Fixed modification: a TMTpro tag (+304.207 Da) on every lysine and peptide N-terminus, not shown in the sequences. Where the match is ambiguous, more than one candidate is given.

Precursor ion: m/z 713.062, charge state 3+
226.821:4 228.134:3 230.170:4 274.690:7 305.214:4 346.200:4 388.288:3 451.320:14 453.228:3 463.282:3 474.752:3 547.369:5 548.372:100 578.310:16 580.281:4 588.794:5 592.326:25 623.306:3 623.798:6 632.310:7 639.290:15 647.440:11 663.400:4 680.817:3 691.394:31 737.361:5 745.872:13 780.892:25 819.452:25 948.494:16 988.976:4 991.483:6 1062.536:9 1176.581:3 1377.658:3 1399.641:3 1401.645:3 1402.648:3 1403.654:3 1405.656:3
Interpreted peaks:
m/z 548.37: y2
m/z 691.39: b4
m/z 819.45: b5
m/z 592.33: b3
m/z 948.49: b6
m/z 451.32: y1
m/z 647.44: y3
m/z 1062.54: b7
m/z 274.69: y2^2
m/z 663.40: a4
m/z 305.21: cleaved tag
m/z 463.28: b2
m/z 1377.66: b10
m/z 228.13: int(VQ)
m/z 1176.58: b8
Best candidate: GTEVQENNSNLVPK
Confidence: 0.99
Competing matches: nothing close
PTMs: only the fixed ones; Chemical formula: C79[13C]14H155N21[15N]4O31; Theoretical neutral mass: 2136.1672 Da; Backbone bonds with an ion: 11 of 13; Species: Bdellovibrio bacteriovorus; Precursor neutral mass: 2136.164 Da; Residues whose order the peaks leave open: G1-T2, S9-N10

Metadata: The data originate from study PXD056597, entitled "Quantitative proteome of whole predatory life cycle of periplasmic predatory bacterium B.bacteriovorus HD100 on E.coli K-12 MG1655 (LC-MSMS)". The origin of the sample is Bdellovibrio bacteriovorus HD100. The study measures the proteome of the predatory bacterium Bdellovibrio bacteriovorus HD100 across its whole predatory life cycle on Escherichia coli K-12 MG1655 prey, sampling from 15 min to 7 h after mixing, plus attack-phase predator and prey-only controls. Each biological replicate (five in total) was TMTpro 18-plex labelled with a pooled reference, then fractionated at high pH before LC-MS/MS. Sample details: strain: HD100 and K-12 MG1655; material: cell pellet; genotype: wild type; medium: Ca/HEPES buffer. Digestion was done with trypsin. Instrument | Orbitrap Fusion Lumos.